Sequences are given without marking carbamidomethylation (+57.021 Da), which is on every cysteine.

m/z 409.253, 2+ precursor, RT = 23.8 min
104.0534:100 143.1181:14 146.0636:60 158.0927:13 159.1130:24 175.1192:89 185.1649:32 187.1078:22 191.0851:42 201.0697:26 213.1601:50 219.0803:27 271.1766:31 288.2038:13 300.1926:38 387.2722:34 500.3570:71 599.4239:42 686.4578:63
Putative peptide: MSVLVIR (0.50); MSVLVLR (0.50)
Observed mass: 816.491 Da
Peak assignments for the first candidate:
imm. M: 104.0534
y1-NH3: 158.0927
internal SV-CO: 159.1130
y1: 175.1192
internal VL-CO: 185.1649
internal SV: 187.1078
a2: 191.0851
b2-H2O: 201.0697
internal VL: 213.1601
b2: 219.0803
y2-NH3: 271.1766
y2: 288.2038
internal SVL: 300.1926
y3: 387.2722
y4: 500.3570
y5: 599.4239
y6: 686.4578

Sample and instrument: Digestion protease: trypsin. Data acquired on Q Exactive.